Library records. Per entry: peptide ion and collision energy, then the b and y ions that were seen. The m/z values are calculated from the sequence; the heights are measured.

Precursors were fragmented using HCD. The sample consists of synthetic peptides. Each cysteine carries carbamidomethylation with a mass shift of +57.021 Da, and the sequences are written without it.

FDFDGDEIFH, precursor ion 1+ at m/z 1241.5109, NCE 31
x=156.077 rel=91.0 ion=y1;
x=263.103 rel=34.0 ion=b2;
x=303.145 rel=100.0 ion=y2;
x=416.229 rel=23.0 ion=y3;
x=525.198 rel=21.0 ion=b4;
x=545.272 rel=23.0 ion=y4;
x=697.246 rel=27.0 ion=b6;
x=717.320 rel=32.0 ion=y6;
x=826.289 rel=43.0 ion=b7;
x=939.373 rel=16.0 ion=b8;
x=979.416 rel=25.0 ion=y8

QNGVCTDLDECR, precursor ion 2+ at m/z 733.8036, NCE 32
x=175.119 rel=8.0 ion=y1;
x=243.109 rel=13.0 ion=b2;
x=300.130 rel=13.0 ion=b3;
x=335.150 rel=20.0 ion=y2;
x=399.199 rel=10.0 ion=b4;
x=464.192 rel=26.0 ion=y3;
x=534.708 rel=7.0 ion=y8²⁺;
x=579.219 rel=22.0 ion=y4;
x=692.303 rel=35.0 ion=y5;
x=807.330 rel=35.0 ion=y6;
x=908.378 rel=55.0 ion=y7;
x=1068.408 rel=100.0 ion=y8;
x=1167.477 rel=12.0 ion=y9;
x=1224.498 rel=36.0 ion=y10;
x=1338.541 rel=3.0 ion=y11

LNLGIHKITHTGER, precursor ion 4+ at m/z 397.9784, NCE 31
x=175.119 rel=32.0 ion=y1;
x=181.095 rel=2.0 ion=y3²⁺;
x=228.134 rel=63.0 ion=b2;
x=231.619 rel=3.0 ion=y4²⁺;
x=300.148 rel=28.0 ion=y5²⁺;
x=304.162 rel=4.0 ion=y2;
x=341.218 rel=1.0 ion=b3;
x=350.672 rel=15.0 ion=y6²⁺;
x=360.197 rel=46.0 ion=y9³⁺;
x=361.183 rel=46.0 ion=y3;
x=397.891 rel=15.0 ion=y10³⁺;
x=407.214 rel=14.0 ion=y7²⁺;
x=416.898 rel=45.0 ion=y11³⁺;
x=454.593 rel=46.0 ion=y12³⁺;
x=462.231 rel=100.0 ion=y4;
x=471.262 rel=44.0 ion=y8²⁺;
x=472.265 rel=9.0 ion=b13³⁺;
x=492.607 rel=13.0 ion=y13³⁺;
x=539.791 rel=94.0 ion=y9²⁺;
x=596.333 rel=8.0 ion=y10²⁺;
x=599.290 rel=34.0 ion=y5;
x=624.844 rel=79.0 ion=y11²⁺;
x=681.386 rel=7.0 ion=y12²⁺;
x=700.337 rel=57.0 ion=y6;
x=813.421 rel=54.0 ion=y7;
x=941.516 rel=26.0 ion=y8;
x=1078.575 rel=2.0 ion=y9

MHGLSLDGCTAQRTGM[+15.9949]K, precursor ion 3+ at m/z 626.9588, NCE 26
x=269.107 rel=48.7 ion=b2;
x=326.128 rel=5.1 ion=b3;
x=439.212 rel=5.1 ion=b4;
x=563.261 rel=12.8 ion=y10²⁺;
x=720.832 rel=12.8 ion=y13²⁺;
x=754.355 rel=2.6 ion=b7;
x=777.374 rel=7.7 ion=y14²⁺;
x=805.885 rel=100.0 ion=y15²⁺;
x=874.414 rel=10.3 ion=y16²⁺

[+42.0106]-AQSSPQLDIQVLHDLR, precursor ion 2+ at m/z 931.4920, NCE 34
x=175.119 rel=16.0 ion=y1;
x=242.114 rel=80.0 ion=b2;
x=288.203 rel=100.0 ion=y2;
x=329.146 rel=22.0 ion=b3;
x=403.230 rel=25.0 ion=y3;
x=416.178 rel=12.0 ion=b4;
x=497.296 rel=2.0 ion=y8²⁺;
x=540.289 rel=39.0 ion=y4;
x=611.351 rel=5.0 ion=y10²⁺;
x=641.289 rel=2.0 ion=b6;
x=653.373 rel=43.0 ion=y5;
x=675.380 rel=5.0 ion=y11²⁺;
x=723.907 rel=57.0 ion=y12²⁺;
x=752.441 rel=26.0 ion=y6;
x=754.373 rel=4.0 ion=b7;
x=767.423 rel=10.0 ion=y13²⁺;
x=810.939 rel=3.0 ion=y14²⁺;
x=880.500 rel=34.0 ion=y7;
x=993.584 rel=41.0 ion=y8;
x=1108.611 rel=44.0 ion=y9;
x=1209.611 rel=2.0 ion=b11;
x=1221.695 rel=29.0 ion=y10;
x=1349.754 rel=10.0 ion=y11;
x=1446.806 rel=91.0 ion=y12;
x=1533.838 rel=11.0 ion=y13;
x=1574.781 rel=3.0 ion=b14;
x=1620.870 rel=10.0 ion=y14